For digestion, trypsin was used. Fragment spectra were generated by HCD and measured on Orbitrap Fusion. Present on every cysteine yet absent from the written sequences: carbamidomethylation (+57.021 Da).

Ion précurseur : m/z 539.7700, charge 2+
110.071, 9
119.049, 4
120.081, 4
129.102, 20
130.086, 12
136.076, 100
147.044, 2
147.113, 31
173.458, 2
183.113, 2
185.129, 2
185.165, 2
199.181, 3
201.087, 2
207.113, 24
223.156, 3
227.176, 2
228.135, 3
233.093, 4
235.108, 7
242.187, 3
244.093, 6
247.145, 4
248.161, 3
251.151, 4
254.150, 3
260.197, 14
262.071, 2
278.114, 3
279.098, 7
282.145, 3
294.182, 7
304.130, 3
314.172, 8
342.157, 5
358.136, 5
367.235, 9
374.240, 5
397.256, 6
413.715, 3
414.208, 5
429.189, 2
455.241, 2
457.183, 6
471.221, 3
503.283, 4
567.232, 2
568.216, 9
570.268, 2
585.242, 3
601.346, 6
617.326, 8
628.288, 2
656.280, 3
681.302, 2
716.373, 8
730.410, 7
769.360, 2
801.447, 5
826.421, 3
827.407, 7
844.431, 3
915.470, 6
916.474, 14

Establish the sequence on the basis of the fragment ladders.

Precursor m/z = 539.7700, charge = 2+, neutral mass = 1077.525 Da.

From the C-terminus, the y series, with water plus one proton (19.018) as its origin:
y1 147.113: +128.095 = K
y2 260.197: +113.084 = L/I
y3 397.256: +137.059 = H
y5 601.346: +204.090 = perhaps F + G (order unknown)
y6 716.373: +115.027 = D
y7 844.431: +128.058 = Q
y8 915.470: +71.039 = A
From the end of the y ladder to the whole peptide (MH+): 163.06 = Y

From these steps alone: YAQD<gap 204.090>HLK. L = Leu or Ile.

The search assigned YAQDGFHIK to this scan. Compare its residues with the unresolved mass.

Gap 204.090 -> GF (204.090)
Its calculated mass is 1077.524 Da, and the precursor gives 1077.525.

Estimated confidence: 99%
Assigned peaks: 110.071 -> imm H, 120.081 -> imm F, 129.102 -> y1-H2O, 130.086 -> y1-NH3, 136.076 -> imm Y, 147.113 -> y1, 207.113 -> a2, 223.156 -> internal HI-CO, 235.108 -> b2, 242.187 -> y2-H2O, 244.093 -> internal QD, 251.151 -> internal HI, 260.197 -> y2, 342.157 -> internal GFH, 397.256 -> y3, 413.715 -> y7-H2O++, 414.208 -> y7-NH3++, 455.241 -> internal GFHI, 457.183 -> internal DGFH, 601.346 -> y5, 716.373 -> y6, 826.421 -> y7-H2O, 827.407 -> y7-NH3, 844.431 -> y7, 915.470 -> y8